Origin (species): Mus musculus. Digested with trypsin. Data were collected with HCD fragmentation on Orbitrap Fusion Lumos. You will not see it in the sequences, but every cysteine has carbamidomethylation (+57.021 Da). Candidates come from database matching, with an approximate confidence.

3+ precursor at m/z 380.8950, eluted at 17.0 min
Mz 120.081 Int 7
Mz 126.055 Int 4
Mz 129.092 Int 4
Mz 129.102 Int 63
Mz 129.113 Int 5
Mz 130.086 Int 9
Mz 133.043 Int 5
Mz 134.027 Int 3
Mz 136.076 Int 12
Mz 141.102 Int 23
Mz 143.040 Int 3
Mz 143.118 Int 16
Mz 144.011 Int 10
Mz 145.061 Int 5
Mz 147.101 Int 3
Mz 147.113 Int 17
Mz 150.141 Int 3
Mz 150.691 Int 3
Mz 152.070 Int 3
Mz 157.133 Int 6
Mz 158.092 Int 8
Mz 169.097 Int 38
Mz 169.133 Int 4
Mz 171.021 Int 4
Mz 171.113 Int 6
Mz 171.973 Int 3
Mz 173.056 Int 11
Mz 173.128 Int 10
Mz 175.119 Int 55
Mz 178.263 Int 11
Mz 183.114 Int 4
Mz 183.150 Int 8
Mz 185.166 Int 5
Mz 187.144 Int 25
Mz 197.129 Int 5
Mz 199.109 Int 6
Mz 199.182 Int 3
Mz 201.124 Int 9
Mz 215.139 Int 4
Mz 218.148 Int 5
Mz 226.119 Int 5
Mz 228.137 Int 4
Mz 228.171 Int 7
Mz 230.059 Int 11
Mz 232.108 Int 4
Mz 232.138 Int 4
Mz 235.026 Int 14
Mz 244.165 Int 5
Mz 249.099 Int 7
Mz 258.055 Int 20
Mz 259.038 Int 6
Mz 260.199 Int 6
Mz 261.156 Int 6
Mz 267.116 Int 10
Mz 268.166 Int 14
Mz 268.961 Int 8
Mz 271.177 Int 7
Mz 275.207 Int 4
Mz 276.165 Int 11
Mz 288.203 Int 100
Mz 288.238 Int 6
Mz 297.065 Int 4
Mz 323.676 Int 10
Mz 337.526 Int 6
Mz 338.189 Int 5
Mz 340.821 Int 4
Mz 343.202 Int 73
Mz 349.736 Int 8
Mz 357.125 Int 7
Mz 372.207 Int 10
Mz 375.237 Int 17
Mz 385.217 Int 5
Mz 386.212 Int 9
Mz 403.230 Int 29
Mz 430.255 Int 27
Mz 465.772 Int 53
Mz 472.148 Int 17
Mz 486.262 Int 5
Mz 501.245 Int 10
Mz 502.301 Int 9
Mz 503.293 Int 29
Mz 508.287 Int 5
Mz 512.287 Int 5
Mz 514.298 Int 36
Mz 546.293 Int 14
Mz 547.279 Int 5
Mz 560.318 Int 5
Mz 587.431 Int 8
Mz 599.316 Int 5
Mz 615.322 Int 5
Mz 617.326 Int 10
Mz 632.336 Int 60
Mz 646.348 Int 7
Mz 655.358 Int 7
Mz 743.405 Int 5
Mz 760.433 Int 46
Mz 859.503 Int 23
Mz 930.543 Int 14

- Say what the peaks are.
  {"175.12": "y1+", "276.17": "y2+", "375.24": "y3+", "503.29": "y4+", "632.34": "y5+", "760.43": "y6+", "859.50": "y7+", "430.26": "y7++", "930.54": "y8+", "465.77": "y8++", "514.30": "y9++", "343.20": "y9+++", "158.09": "y1-NH3+", "486.26": "y4-NH3+", "743.41": "y6-NH3+", "372.21": "y6-NH3++", "183.15": "a2+", "268.17": "int PAV", "129.11": "imm. R"}

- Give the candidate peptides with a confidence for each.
  IPAVKEQVTR
Estimated confidence: high
Alternatives: none